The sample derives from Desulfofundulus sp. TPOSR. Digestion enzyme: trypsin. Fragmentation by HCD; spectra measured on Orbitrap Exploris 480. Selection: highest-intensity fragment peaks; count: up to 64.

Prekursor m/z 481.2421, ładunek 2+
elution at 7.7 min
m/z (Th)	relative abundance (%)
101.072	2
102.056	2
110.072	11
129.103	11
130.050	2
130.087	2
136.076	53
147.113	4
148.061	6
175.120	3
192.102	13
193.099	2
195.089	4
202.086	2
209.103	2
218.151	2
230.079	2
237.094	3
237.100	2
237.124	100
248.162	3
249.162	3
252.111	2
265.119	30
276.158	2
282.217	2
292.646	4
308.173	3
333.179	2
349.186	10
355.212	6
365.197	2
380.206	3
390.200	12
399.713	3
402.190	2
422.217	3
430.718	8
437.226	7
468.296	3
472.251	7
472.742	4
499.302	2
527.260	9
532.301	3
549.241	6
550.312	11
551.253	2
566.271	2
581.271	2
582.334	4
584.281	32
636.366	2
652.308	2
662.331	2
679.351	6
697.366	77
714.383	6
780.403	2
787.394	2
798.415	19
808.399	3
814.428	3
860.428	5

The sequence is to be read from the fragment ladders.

Precursor record: m/z 481.2421 | charge 2+ | neutral mass 960.470 Da.

Start at 19.018 (water plus a proton) and follow the y series from the C-terminus:
y1 148.061: +129.043 = E
y2 276.158: +128.097 = K
y3 333.179: +57.021 = G
y4 390.200: +57.021 = G
y5 527.260: +137.060 = H
y6 584.281: +57.021 = G
y7 697.366: +113.085 = L/I
y8 860.428: +163.062 = Y
Step from the last y ion to MH+: 101.05 = T

The b ladder begins at 1.007 (a proton) and is read from the N-terminus:
b2 265.119: +264.112 = tentatively T + Y, order unknown
b 814.428: +549.309 = an open gap
Remaining mass between the last b ion and MH+ - H2O: 129.04 = E

The spectrum matches TYIGHGGKE, whose calculated mass is 960.466 Da. The masses do not tell L from I, so that choice is not read from the ladders.

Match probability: 0.99
Peak labels:
* 102.056 = immonium E
* 110.072 = immonium H
* 130.050 = y1-H2O
* 136.076 = immonium Y
* 148.061 = y1
* 195.089 = int GH
* 237.124 = a2
* 252.111 = int GHG
* 265.119 = b2
* 276.158 = y2
* 292.646 = y6 2+
* 308.173 = int IGH
* 333.179 = y3
* 349.186 = y7 2+
* 365.197 = int IGHG
* 380.206 = int HGGK
* 390.200 = y4
* 430.718 = y8 2+
* 527.260 = y5
* 566.271 = y6-H2O
* 584.281 = y6
* 679.351 = y7-H2O
* 697.366 = y7
* 814.428 = b8
* 860.428 = y8